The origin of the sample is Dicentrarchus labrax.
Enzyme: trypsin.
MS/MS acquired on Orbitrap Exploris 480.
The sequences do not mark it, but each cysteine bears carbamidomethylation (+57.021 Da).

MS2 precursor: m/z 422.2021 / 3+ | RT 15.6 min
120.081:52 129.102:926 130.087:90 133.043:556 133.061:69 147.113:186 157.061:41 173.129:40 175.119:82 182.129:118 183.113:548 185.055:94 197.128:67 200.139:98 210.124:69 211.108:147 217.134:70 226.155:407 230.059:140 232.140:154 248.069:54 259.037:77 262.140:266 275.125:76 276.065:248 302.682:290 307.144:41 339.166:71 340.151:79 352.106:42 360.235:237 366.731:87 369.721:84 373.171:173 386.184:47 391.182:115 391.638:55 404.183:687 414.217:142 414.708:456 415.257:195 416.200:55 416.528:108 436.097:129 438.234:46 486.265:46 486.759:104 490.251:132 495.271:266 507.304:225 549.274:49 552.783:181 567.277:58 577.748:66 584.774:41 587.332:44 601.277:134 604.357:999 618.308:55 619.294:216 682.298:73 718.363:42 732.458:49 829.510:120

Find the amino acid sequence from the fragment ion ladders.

Precursor m/z 422.2021 at 3+ works out to 1263.584 Da neutral mass.

The y-ion series, read from the C-terminus, with a start of 19.018 (water plus a proton):
y1 175.119: +156.101 = R
y2 232.140: +57.021 = G
y3 360.235: +128.095 = K
y4 507.304: +147.069 = F
y5 604.357: +97.053 = P
y6 732.458: +128.101 = K
y7 829.510: +97.052 = P
From: last y ion; to: whole peptide (MH+); difference: 435.08 = an open gap

Starting from a proton (1.007), the b series reads from the N-terminus:
b2 276.065: +275.058 = a gap, perhaps C(+57.02) + D
b3 436.097: +160.032 = C(+57.02)

These steps get as far as {275.058}CPKPFKGR, leaving the gaps open.

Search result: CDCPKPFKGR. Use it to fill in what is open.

Gap 275.058 -> C[Carbamidomethyl]D (275.058)
Calculated mass 1263.585 Da; observed 1263.584 Da.

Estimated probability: 99%
Labelled peaks: 120.081 [imm. F], 133.043 [a1], 175.119 [y1], 232.140 [y2], 248.069 [a2], 276.065 [b2], 302.682 [y5(2+)], 360.235 [y3], 366.731 [y6(2+)], 386.184 [internal CPK], 415.257 [y7(2+)], 416.200 [p-H2O(3+)], 416.528 [p-NH3(3+)], 436.097 [b3], 486.759 [y8-NH3(2+)], 495.271 [y8(2+)], 507.304 [y4], 552.783 [y9(2+)], 587.332 [y5-NH3], 604.357 [y5], 732.458 [y6], 829.510 [y7]